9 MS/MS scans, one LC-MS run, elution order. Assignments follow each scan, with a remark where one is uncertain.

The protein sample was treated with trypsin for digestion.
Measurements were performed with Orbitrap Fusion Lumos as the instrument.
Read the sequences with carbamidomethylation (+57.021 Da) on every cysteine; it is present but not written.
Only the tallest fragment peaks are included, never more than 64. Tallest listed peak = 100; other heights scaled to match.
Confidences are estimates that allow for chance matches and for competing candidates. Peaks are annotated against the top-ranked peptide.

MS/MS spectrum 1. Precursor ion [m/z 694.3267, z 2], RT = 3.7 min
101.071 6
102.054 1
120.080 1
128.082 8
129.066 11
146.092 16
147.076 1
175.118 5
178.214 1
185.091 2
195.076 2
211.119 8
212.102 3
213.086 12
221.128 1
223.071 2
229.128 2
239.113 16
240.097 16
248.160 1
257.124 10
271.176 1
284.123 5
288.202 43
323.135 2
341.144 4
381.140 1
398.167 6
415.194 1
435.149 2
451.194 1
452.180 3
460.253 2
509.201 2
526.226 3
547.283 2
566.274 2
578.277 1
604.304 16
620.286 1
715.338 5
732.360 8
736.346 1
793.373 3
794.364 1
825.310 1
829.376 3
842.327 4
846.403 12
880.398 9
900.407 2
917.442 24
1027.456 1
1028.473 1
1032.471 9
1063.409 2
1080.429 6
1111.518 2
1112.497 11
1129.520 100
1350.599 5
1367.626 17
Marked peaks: none
Candidate: no reliable match

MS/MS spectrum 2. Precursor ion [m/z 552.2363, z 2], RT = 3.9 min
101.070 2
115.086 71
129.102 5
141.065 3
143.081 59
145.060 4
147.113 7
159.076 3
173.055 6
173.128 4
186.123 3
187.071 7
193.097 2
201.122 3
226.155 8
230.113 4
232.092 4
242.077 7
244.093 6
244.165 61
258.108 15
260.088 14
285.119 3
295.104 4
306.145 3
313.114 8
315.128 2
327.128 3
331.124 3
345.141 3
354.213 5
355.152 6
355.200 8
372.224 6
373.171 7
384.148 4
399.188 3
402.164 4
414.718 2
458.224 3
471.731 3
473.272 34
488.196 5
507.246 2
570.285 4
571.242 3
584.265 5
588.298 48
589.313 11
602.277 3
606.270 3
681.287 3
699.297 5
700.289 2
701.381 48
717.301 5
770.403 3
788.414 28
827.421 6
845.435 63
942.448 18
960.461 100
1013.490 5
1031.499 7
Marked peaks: none
Candidate: unidentified
Seems to contain ions of: AADGSLDTQPK (2+, m/z 551.77): 143.081 = b2 | 147.113 = y1 | 244.165 = y2 | 258.108 = b3 | 315.128 = b4 | 372.224 = y3 | 402.164 = b5 | 473.272 = y4 | 588.298 = y5 | 701.381 = y6 | 788.414 = y7 | 845.435 = y8 | 960.461 = y9 | 1031.499 = y10

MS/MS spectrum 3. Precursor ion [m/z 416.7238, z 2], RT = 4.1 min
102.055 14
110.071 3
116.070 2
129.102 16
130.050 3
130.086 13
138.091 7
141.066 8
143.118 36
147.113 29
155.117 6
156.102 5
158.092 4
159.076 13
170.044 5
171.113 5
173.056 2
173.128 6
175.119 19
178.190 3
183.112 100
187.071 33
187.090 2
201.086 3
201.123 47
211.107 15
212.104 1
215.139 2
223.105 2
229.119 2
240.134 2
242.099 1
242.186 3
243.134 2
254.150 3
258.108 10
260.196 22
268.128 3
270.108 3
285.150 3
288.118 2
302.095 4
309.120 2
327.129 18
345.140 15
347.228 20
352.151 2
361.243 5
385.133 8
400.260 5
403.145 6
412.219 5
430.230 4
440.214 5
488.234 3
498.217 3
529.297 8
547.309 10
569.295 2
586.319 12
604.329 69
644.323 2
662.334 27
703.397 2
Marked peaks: 147.113 = y1 | 260.196 = y2 | 347.228 = y3 | 547.309 = y5 | 604.329 = y6 | 703.397 = y7 | 229.119 = b2 | 129.102 = y1-H2O | 130.086 = y1-NH3 | 242.186 = y2-H2O | 529.297 = y5-H2O | 586.319 = y6-H2O | 211.107 = b2-H2O | 268.128 = b3-H2O | 102.055 = a1 | 201.123 = a2 | 258.108 = int GEA | 270.108 = int EAS-H2O | 288.118 = int EAS | 345.140 = int GEAS
Candidate: EVGEASIK
Est. probability: 0.95
PTMs: none
Formula: C35H61N9O14
Share of listed intensity explained: 45%
Order not fixed by the main ion series: E4-A5

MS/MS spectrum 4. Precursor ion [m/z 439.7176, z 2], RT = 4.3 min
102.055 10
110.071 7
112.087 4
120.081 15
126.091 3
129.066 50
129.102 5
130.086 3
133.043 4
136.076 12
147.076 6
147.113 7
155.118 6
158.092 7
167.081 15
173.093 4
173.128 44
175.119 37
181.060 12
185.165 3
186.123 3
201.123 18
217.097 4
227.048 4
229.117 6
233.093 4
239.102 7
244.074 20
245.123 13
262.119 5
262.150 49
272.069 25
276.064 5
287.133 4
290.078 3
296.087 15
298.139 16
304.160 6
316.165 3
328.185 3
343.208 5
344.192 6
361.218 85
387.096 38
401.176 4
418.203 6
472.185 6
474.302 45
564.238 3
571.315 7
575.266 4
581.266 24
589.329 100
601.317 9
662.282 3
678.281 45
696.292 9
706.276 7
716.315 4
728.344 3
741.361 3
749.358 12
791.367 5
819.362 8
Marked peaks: none
Candidate: no confident match

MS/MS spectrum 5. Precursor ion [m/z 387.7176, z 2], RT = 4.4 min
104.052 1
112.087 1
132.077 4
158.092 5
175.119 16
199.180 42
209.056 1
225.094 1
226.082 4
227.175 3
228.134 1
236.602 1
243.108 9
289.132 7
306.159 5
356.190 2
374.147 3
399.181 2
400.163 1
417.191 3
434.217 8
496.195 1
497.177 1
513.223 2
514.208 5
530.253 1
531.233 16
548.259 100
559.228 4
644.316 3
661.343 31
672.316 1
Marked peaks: 175.119 = y1 | 306.159 = y2 | 548.259 = y5 | 661.343 = y6 | 227.175 = b2 | 158.092 = y1-NH3 | 289.132 = y2-NH3 | 531.233 = y5-NH3 | 644.316 = y6-NH3 | 199.180 = a2 | 243.108 = int GAN | 356.190 = int IGAN | 374.147 = int GANM | 104.052 = immonium M | 112.087 = immonium R-NH3
Candidate: IIGANMR
Est. probability: 0.75

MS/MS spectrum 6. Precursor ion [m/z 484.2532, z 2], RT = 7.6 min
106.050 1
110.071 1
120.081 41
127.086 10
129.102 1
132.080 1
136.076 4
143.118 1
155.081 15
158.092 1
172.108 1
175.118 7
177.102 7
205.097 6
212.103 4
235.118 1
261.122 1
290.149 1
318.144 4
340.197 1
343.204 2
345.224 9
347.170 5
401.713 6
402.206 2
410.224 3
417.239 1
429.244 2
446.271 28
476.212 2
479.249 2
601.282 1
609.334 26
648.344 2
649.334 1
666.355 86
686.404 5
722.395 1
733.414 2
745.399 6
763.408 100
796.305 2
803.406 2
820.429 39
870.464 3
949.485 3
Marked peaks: none
Candidate: unknown

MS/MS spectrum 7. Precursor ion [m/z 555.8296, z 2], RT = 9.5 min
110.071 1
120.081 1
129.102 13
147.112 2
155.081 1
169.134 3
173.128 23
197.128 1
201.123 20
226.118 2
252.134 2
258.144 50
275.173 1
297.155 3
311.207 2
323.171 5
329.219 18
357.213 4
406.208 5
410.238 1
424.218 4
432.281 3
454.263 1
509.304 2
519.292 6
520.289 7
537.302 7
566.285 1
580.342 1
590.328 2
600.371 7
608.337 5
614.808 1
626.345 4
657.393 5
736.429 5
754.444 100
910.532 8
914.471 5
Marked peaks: 147.112 = y1 | 657.393 = y6 | 754.444 = y7 | 357.213 = b3 | 454.263 = b4 | 129.102 = y1-H2O | 736.429 = y7-H2O | 329.219 = a3 | 169.134 = int PV-CO | 197.128 = int PV | 608.337 = int PPVSQV
Candidate: KVEPPVSQVK
Est. probability: 0.35

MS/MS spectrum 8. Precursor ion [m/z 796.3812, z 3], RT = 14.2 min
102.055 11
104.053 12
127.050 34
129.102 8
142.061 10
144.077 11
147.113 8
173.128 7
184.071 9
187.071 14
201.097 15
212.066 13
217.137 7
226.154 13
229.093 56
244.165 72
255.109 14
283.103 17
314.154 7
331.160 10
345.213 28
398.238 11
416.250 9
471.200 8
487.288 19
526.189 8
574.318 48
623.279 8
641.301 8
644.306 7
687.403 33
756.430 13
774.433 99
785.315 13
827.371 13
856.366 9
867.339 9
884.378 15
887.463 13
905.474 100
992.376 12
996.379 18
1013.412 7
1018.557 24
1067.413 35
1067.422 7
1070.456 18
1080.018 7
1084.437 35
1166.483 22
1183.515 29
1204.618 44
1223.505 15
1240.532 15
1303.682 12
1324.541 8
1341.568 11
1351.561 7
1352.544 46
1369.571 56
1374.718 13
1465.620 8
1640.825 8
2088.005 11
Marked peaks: none
Candidate: no reliable match

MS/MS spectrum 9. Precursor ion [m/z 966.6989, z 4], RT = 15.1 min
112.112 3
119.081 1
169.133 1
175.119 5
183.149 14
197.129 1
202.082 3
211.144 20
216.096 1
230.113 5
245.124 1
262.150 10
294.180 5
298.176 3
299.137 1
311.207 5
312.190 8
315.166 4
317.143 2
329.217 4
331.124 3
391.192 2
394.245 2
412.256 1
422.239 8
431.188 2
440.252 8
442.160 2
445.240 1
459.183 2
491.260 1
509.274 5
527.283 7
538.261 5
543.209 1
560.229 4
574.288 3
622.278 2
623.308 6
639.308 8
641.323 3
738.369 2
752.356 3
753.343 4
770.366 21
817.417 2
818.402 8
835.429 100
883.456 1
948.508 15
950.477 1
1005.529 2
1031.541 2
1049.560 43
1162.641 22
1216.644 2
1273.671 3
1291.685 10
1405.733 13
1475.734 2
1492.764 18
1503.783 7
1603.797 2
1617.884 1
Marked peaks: none
Candidate: no peptide assigned